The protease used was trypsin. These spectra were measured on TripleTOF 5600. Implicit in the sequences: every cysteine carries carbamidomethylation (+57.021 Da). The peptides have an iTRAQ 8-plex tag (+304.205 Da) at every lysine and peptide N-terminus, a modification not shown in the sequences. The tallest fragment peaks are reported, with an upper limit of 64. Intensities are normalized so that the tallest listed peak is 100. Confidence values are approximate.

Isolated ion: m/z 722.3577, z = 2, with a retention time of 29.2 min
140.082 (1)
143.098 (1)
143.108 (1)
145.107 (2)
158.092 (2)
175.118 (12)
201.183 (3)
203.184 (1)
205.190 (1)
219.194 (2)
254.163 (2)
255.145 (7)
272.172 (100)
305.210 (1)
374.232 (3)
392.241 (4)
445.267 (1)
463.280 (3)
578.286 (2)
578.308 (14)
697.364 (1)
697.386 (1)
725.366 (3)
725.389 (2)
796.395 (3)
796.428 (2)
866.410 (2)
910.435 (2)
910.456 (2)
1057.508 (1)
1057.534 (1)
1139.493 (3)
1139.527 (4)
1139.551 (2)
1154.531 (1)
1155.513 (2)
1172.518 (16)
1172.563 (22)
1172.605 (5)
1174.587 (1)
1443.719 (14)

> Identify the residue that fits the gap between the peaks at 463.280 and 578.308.
A residue mass of 115.027, that of aspartate (D), matches the observed gap of 115.028.

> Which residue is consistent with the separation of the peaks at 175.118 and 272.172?
Delta = 97.054; match: proline (P) (residue mass 97.053).

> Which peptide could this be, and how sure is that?
SADFANFDPR 0.99

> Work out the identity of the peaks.
175.118	y1
272.172	y2
866.410	y7
392.241	b1
463.280	b2
578.308	b3
725.366	b4
796.428	b5
910.456	b6
1057.534	b7
1172.563	b8
158.092	y1-NH3
254.163	y2-H2O
255.145	y2-NH3
445.267	b2-H2O
1154.531	b8-H2O
1155.513	b8-NH3
697.386	a4
1443.719	prec
305.210	cleaved tag

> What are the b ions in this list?
b1, b2, b3, b4, b5, b6, b7 and b8.

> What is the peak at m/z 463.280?
Peak m/z 463.280 -> b2: the first 2 residues (SA), charge 1+.